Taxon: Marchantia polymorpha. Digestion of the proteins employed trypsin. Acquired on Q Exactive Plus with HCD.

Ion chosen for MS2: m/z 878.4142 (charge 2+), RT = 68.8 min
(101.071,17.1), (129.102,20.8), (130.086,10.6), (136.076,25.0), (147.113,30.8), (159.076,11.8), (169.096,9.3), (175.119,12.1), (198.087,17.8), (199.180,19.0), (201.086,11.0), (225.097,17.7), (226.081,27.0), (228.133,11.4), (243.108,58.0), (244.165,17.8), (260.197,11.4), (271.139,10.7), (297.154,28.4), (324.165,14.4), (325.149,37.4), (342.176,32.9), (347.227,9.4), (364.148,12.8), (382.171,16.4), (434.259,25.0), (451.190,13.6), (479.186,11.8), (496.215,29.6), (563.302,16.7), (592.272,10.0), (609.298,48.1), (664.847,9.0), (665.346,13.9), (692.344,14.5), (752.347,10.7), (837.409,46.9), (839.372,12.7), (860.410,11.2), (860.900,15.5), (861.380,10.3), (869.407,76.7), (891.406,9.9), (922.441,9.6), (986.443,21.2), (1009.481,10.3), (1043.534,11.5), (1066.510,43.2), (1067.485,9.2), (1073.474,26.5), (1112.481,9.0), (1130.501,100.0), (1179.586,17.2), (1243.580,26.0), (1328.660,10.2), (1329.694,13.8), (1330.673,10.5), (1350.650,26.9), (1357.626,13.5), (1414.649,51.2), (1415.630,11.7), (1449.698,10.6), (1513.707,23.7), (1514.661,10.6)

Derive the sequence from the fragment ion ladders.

For precursor m/z 878.4142 and charge 2+: neutral mass 1754.814 Da.

From a start of water plus a proton (19.018), the y ions read from the C-terminal end:
y1 147.113: +128.095 = K
y2 260.197: +113.084 = L/I
y3 347.227: +87.030 = S
y4 434.259: +87.032 = S
y5 563.302: +129.043 = E
y6 692.344: +129.042 = E
y7 839.372: +147.028 = M(+15.99)
y8 986.443: +147.071 = F
y9 1073.474: +87.031 = S
y10 1130.501: +57.027 = G
y11 1243.580: +113.079 = L/I
y12 1357.626: +114.046 = N
y13 1414.649: +57.023 = G
y14 1513.707: +99.058 = V
Subtracting the last y ion from MH+: 242.11 = possibly E + L/I, or N + Q (order not shown)

b series | from N-terminus | start H+ (1.007):
b2 243.108: +242.101 = possibly N + Q (order not shown)
b3 342.176: +99.068 = V

Reading, N- to C-terminus: (242.101 Da)VGNLGSFM[Oxidation]EESSLK (unresolved stretches are given as masses). L = Leu or Ile.

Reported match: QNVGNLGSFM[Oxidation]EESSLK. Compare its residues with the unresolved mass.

242.101 = QN (calculated 242.102)
Its calculated mass is 1754.815 Da, and the precursor gives 1754.814.

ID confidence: 99%
Assigned peaks: 101.071 [a1]; 129.102 [y1-H2O]; 130.086 [y1-NH3]; 147.113 [y1]; 225.097 [b2-H2O]; 226.081 [b2-NH3]; 228.133 [internal NL]; 243.108 [b2]; 260.197 [y2]; 271.139 [internal NVG]; 324.165 [b3-H2O]; 325.149 [b3-NH3]; 342.176 [b3]; 347.227 [y3]; 382.171 [b4-NH3]; 434.259 [y4]; 496.215 [b5-NH3]; 563.302 [y5]; 609.298 [b6-NH3]; 692.344 [y6]; 839.372 [y7]; 869.407 [parent-H2O(2+)]; 986.443 [y8]; 1009.481 [y9-CH4SO]; 1073.474 [y9]; 1112.481 [y10-H2O]; 1130.501 [y10]; 1179.586 [y11-CH4SO]; 1243.580 [y11]; 1350.650 [y13-CH4SO]; 1357.626 [y12]; 1414.649 [y13]; 1513.707 [y14]